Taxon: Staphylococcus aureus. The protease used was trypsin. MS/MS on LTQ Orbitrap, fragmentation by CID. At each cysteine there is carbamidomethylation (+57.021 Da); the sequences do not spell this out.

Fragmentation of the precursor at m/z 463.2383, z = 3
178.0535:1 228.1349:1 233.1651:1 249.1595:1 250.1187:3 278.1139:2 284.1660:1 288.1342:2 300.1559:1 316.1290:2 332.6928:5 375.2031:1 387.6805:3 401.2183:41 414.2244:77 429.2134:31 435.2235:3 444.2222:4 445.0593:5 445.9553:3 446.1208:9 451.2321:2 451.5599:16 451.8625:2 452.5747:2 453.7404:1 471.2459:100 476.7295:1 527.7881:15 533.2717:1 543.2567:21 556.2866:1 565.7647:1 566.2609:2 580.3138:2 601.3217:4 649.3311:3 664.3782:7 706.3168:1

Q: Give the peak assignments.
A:
284.1660 → y5++
664.3782 → y6
332.6928 → y6++
414.2244 → y7++
471.2459 → y8++
527.7881 → y9++
601.3217 → y10++
401.2183 → y10+++
316.1290 → b3-H2O
429.2134 → b4-H2O
543.2567 → b5-H2O
706.3168 → b6-H2O
228.1349 → internal IN
250.1187 → internal NY-CO
278.1139 → internal NY
375.2031 → internal FIN

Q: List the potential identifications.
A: EGFINYPHSPVK - 99%